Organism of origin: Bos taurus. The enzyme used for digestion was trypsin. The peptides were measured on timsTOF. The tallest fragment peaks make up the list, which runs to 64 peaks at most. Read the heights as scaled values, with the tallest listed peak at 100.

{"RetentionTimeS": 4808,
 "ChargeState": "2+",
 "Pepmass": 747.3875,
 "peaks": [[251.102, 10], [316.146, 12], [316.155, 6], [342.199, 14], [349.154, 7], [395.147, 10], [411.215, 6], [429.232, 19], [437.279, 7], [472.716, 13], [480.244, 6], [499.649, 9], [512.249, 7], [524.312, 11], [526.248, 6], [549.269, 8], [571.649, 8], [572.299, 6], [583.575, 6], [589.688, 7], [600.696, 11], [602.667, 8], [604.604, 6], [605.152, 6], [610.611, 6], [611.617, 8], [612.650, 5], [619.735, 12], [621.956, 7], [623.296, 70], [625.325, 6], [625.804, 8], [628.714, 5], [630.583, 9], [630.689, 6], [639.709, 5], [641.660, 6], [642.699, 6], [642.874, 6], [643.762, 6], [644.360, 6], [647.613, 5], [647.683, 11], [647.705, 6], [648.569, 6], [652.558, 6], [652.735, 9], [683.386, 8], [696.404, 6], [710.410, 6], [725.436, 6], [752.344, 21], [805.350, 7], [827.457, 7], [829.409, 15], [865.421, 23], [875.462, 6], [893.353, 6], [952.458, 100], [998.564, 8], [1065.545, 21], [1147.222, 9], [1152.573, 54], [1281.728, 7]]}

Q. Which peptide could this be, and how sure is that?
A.
#1 DLLSLSLEPYSEK (confidence 99%)

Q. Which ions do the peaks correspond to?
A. 526.248 [y4+], 623.296 [y5+], 752.344 [y6+], 865.421 [y7+], 952.458 [y8+], 1065.545 [y9+], 1152.573 [y10+], 342.199 [b3+], 429.232 [b4+], 251.102 [YS internal]